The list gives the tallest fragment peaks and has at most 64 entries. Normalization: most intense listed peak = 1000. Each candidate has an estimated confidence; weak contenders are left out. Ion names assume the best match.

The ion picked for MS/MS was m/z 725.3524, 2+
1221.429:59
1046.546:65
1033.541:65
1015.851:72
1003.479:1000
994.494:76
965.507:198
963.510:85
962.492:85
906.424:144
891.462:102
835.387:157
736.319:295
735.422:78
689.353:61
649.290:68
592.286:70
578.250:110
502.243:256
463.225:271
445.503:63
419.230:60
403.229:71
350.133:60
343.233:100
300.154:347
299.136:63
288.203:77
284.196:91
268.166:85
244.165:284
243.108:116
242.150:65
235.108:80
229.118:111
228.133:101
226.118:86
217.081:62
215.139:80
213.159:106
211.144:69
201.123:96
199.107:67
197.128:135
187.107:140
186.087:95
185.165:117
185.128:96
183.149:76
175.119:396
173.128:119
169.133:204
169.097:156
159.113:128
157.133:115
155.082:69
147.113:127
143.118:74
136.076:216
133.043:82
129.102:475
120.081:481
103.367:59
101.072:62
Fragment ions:
175.119 y1+ +R
463.225 y5+
578.250 y6+ +N[+0.9840]
649.290 y7+ +A
736.319 y8+ +S
835.387 y9+ +V
906.424 y10+ +A
1003.479 y11+ +P
502.243 y11++
300.154 b3+ +ADL
268.166 int. PAV
120.081 immonium F
Rank 1: ADLFPAVSAN[+0.9840]GSGSR
Est. probability: 98%
Molecular formula: C61H96N18O23 | Theoretical neutral mass: 1448.6896 Da | Error: +0.5 ppm | Order taken from the database: A1-L3, G11-S14

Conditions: The protease here was trypsin. Measurements were performed with Q Exactive HF as the instrument.